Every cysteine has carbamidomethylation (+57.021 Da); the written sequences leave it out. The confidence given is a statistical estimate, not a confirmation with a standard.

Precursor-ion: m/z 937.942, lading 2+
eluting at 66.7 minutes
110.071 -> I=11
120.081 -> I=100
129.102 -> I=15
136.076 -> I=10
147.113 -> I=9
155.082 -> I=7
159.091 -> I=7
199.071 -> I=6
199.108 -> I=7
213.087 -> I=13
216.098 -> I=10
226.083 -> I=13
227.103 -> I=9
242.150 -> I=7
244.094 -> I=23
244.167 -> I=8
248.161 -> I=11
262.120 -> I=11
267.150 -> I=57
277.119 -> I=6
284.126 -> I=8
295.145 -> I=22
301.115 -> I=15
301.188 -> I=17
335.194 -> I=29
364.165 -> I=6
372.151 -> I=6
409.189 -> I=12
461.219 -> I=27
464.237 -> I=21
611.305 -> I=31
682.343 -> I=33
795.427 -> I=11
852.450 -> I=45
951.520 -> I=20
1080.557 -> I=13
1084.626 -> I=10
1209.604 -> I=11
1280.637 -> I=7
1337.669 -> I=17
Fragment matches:
147.113  y1+
248.161  y2+
335.194  y3+
464.237  y4+
611.305  y5+
682.343  y6+
795.427  y7+
852.450  y8+
951.520  y9+
1080.557  y10+
1209.604  y11+
1280.637  y12+
1337.669  y13+
295.145  b2+
409.189  b3+
129.102  y1-H2O+
267.150  a2+
216.098  NE-CO internal
226.083  NE-H2O internal
242.150  GLA internal
244.094  NE internal
262.120  FN internal
277.119  FE internal
301.115  NEG internal
372.151  NEGA internal
120.081  immonium F
Possible identities:
1. FFNEGAEEVGLAFESTK [near certain]
Modified residues: none
Molecular formula: C85H123N19O29
Share of listed intensity explained: 79%
Measured neutral mass: 1873.869 Da

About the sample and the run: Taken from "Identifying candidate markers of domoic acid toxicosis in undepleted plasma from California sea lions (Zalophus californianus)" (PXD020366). Species: Zalophus californianus. Cleavage enzyme: trypsin. Run on Orbitrap Fusion Lumos.